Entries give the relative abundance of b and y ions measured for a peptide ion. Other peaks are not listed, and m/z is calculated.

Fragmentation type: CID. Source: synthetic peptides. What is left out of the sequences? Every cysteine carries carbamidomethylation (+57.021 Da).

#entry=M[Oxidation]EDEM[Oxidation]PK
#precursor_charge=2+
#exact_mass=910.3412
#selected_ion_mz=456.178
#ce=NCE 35
Peak m/z	INTENSITY	ion
147.113	10.5	y1+
244.166	79.0	y2+
260.625	5.3	y4++
277.085	31.6	b2+
391.201	15.8	y3+
392.112	100.0	b3+
520.244	89.5	y4+
521.155	31.6	b4+
635.271	100.0	y5+
668.190	26.3	b5+
764.313	5.3	y6+
765.243	10.5	b6+

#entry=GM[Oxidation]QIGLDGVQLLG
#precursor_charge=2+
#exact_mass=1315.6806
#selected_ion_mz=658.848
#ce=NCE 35
Peak m/z	INTENSITY	ion
302.207	11.5	y3+
333.123	19.2	b3+
430.266	50.0	y4+
446.207	65.4	b4+
503.228	7.7	b5+
529.334	7.7	y5+
586.356	30.8	y6+
616.312	92.3	b6+
701.383	88.5	y7+
731.339	38.5	b7+
814.467	11.5	y8+
871.488	100.0	y9+
887.429	76.9	b9+
984.572	19.2	y10+
1015.488	26.9	b10+
1128.572	76.9	b11+

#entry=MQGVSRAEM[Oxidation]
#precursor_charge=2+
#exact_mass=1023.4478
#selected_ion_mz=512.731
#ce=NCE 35
Peak m/z	INTENSITY	ion
166.053	11.0	y1+
260.106	32.0	b2+
295.096	2.0	y2+
317.128	8.0	b3+
366.133	3.0	y3+
416.196	13.0	b4+
430.208	3.0	b8++
447.211	14.0	y8++
503.228	36.0	b5+
522.234	4.0	y4+
609.266	37.0	y5+
659.329	3.0	b6+
708.334	6.0	y6+
730.366	6.0	b7+
765.356	100.0	y7+
859.409	16.0	b8+
893.415	3.0	y8+

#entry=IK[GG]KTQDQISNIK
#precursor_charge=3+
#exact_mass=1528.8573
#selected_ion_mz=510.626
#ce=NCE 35
Peak m/z	INTENSITY	ion
147.113	4.0	y1+
242.666	4.0	b3++
260.197	5.0	y2+
287.682	2.0	y5++
293.190	2.0	b4++
351.711	2.0	y6++
356.229	17.0	b2+
357.219	12.0	b5++
374.240	9.0	y3+
409.224	3.0	y7++
414.732	49.0	b6++
461.272	74.0	y4+
473.254	100.0	y8++
478.762	14.0	b7++
484.324	6.0	b3+
523.777	1.0	y9++
535.304	16.0	b8++
574.356	60.0	y5+
578.820	15.0	b9++
585.372	4.0	b4+
587.825	99.0	y10++
635.841	28.0	b10++
692.383	36.0	b11++
702.414	36.0	y6+
708.894	94.0	y11++
713.430	10.0	b5+
817.441	18.0	y7+
828.457	5.0	b6+
945.500	1.0	y8+
956.516	3.0	b7+
1046.548	4.0	y9+
1069.600	2.0	b8+

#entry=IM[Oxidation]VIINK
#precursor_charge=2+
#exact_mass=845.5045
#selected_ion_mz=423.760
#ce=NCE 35
Peak m/z	INTENSITY	ion
147.113	5.0	y1+
244.166	12.0	y4++
261.127	36.0	b2+
293.700	2.0	y5++
360.195	15.0	b3+
367.217	6.0	y6++
374.240	12.0	y3+
473.279	10.0	b4+
487.324	22.0	y4+
586.392	100.0	y5+
700.406	4.0	b6+
733.428	17.0	y6+

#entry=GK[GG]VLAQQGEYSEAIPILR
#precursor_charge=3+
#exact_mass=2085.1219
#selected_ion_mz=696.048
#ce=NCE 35
Peak m/z	INTENSITY	ion
249.674	2.0	y4++
288.203	2.0	y2+
300.167	1.0	b2+
341.734	2.0	y6++
399.235	4.0	b3+
401.287	2.0	y3+
449.771	1.0	y8++
498.340	100.0	y4+
512.319	7.0	b4+
513.272	5.0	b9++
531.303	4.0	y9++
583.356	10.0	b5+
594.804	10.0	b10++
595.824	3.0	y10++
611.424	27.0	y5+
624.335	6.0	y11++
638.320	11.0	b11++
682.461	25.0	y6+
702.841	1.0	b12++
711.415	7.0	b6+
738.360	20.0	b13++
752.394	5.0	y13++
787.912	6.0	y14++
794.902	32.0	b14++
811.504	9.0	y7+
839.473	4.0	b7+
843.428	1.0	b15++
844.454	4.0	y15++
893.989	3.0	y16++
896.495	2.0	b8+
898.536	12.0	y8+
899.970	8.0	b16++
956.512	3.0	b17++
1025.537	5.0	b9+
1061.599	3.0	y9+
1188.601	2.0	b10+
1190.642	2.0	y10+